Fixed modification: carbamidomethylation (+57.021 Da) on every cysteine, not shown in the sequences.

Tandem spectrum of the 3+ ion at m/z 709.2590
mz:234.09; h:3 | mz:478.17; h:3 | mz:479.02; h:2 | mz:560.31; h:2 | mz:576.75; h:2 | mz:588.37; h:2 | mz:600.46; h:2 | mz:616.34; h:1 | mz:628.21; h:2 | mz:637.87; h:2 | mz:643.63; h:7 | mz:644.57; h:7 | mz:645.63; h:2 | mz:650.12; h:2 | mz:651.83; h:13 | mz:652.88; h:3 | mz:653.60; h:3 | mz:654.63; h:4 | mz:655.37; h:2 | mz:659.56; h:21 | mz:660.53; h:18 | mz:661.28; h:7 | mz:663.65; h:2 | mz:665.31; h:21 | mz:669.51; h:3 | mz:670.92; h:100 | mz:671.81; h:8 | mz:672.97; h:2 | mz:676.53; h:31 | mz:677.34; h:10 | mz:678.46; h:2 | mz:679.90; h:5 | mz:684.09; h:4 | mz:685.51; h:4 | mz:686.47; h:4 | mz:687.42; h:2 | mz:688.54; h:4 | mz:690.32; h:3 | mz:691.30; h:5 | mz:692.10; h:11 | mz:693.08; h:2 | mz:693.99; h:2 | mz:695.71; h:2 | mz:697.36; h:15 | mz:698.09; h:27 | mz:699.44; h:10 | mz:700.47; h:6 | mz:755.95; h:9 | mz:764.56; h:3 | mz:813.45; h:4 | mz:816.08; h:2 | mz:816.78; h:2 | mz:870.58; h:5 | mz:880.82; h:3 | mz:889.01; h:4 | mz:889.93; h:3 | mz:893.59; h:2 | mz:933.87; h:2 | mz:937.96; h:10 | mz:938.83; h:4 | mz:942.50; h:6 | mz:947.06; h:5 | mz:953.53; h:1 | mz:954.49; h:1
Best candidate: QNGSNDSDRYS[Phospho]DNDEDSK
Confidence: medium, 70%
Other possibilities: QNGSNDS[Phospho]DRYSDNDEDSK, very low, 20%; QNGSNDSDRY[Phospho]SDNDEDSK, very low, 10%
Positional isomers that this scan does not fully resolve.
Source protein: Lamina-associated polypeptide 2, isoforms beta/delta/epsilon/gamma (Tmpo, Q61029); Protein positions: 173-190; Precursor neutral mass: 2124.755 Da
Peak assignments for the leading candidate: 234.09 (y2), 478.17 (y4), 755.95 (y12(2+)), 813.45 (y13(2+)), 870.58 (y14(2+)), 942.50 (y16(2+)), 947.06 (b16(2+)), 661.28 (b12-98(2+)), 937.96 (b16-18(2+)), 676.53 (precursor-98(3+))

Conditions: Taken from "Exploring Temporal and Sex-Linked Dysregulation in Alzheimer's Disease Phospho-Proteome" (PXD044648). The origin of the sample is Mus musculus. Recorded for this sample: material: hippocampus; time: 9 months of age; extract: TiO2-enriched phosphopeptides. The protein sample was treated with trypsin for digestion. Setup: LTQ Orbitrap Elite, CID. Low-resolution MS/MS; allow 0.5 m/z on fragment masses.